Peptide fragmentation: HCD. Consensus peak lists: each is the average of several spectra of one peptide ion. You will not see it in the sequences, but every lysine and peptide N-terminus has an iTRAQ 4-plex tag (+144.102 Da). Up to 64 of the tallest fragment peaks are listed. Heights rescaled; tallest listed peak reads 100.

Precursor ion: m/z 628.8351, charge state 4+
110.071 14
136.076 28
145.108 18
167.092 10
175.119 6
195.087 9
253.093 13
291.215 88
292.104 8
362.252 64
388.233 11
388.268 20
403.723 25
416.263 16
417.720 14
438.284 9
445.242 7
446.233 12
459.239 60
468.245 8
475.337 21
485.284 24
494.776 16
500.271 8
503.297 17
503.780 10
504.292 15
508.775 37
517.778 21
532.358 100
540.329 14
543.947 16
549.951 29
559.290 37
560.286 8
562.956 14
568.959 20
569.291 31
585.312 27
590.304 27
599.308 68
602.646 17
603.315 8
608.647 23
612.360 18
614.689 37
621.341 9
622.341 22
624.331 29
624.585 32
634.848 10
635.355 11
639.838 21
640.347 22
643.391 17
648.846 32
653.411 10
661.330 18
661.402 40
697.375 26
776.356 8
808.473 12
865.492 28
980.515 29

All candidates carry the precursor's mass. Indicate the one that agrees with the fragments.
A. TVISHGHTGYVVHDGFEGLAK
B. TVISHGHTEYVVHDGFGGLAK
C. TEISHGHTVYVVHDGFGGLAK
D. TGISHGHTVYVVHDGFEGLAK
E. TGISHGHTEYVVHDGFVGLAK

Candidate D. Matched fragment ions of the b and y series: 14 for A, 5 for B, 5 for C, 20 for D and 12 for E.

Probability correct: 0.99
Peak annotations: immonium H (110.071), immonium Y (136.076), cleaved tag (145.108), internal HG-28 (167.092), internal HG (195.087), internal HD (253.093), y1 (291.215), y2 (362.252), a3 (388.268), b3 (416.263), b7^2 (417.720), b8-18^2 (459.239), b8^2 (468.245), y3 (475.337), b4-18 (485.284), b4 (503.297), b9-18^2 (508.775), b9^2 (517.778), y4 (532.358), b14^3 (549.951), y9^2 (559.290), b15^3 (568.959), b15^3+i (569.291), b10-18^2 (590.304), b10^2 (599.308), a5 (612.360), b5-18 (622.341), precursor-18^4 (624.331), precursor-17^4 (624.585), b11-18^2 (639.838), b5 (640.347), y5-18 (643.391), b11^2 (648.846), y5 (661.402), b6 (697.375), y6 (808.473), y7 (865.492), y8 (980.515)